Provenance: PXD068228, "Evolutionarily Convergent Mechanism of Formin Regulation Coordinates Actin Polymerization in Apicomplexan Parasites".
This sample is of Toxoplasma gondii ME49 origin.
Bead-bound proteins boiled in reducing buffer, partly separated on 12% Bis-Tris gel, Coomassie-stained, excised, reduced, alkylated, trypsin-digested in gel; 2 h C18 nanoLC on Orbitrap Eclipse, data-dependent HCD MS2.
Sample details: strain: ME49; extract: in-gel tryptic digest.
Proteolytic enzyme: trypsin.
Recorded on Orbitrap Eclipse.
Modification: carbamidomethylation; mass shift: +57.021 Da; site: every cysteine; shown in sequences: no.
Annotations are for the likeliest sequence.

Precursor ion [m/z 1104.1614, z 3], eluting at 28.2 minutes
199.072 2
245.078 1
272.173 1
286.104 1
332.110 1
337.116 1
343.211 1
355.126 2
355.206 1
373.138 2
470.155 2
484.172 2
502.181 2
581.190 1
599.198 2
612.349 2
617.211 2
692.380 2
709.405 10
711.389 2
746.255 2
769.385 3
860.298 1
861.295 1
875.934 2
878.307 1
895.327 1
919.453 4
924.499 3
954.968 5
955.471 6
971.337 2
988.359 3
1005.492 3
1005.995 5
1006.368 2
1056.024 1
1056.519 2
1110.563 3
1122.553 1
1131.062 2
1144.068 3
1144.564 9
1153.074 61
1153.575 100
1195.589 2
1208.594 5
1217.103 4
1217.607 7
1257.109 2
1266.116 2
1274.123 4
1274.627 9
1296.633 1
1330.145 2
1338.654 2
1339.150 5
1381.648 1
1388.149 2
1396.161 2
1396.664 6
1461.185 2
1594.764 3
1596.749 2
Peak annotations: 272.173 y2+ +PR | 343.211 y3+ +A | 612.349 y6+ +PTA | 709.405 y7+ +P | 355.206 y7++ | 924.499 y9+ +SQ | 1110.563 y11+ +GE | 1296.633 y13+ +GE | 1594.764 y16+ +PSN | 875.934 y17++ +R | 919.453 y18++ +S | 954.968 y19++ +A | 1005.492 y20++ +T | 1056.024 y21++ +T | 1153.074 y23++ +PP | 1217.103 y24++ +Q | 1274.123 y25++ +N | 1338.654 y26++ +E | 1396.161 y27++ +D | 878.307 b8+ | 1006.368 b9+ +Q | 692.380 y7-NH3+ | 1144.068 y23-H2O++ | 1144.564 y23-NH3++ | 1208.594 y24-NH3++ | 199.072 b2-H2O+ | 286.104 b3-H2O+ | 373.138 b4-H2O+ | 502.181 b5-H2O+ | 617.211 b6-H2O+ | 746.255 b7-H2O+ | 860.298 b8-H2O+ | 988.359 b9-H2O+ | 245.078 ED internal | 332.110 SED internal | 861.295 b8-H2O+ iso1 | 955.471 y19++ iso1 | 1005.995 y20++ iso1 | 1056.519 y21++ iso1 | 1153.575 y23++ iso1 | 1217.607 y24++ iso1 | 1274.627 y25++ iso1 | 1339.150 y26++ iso1 | 1396.664 y27++ iso1
Suggested sequence: ESSSEDENQPPTTASRPSNGEGESQPPTAAPR
Est. probability: 99%
Formula: C132H208N42O58
Calculated monoisotopic mass: 3309.4618 Da
Share of listed intensity explained: 90%
Backbone bonds with an ion: 18 of 31
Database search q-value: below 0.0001
Observed mass: 3309.462 Da
Residues the ladder does not order: E1-E5, P17-N19, G20-E21, G22-E23, S24-Q25, P27-A29, P31-R32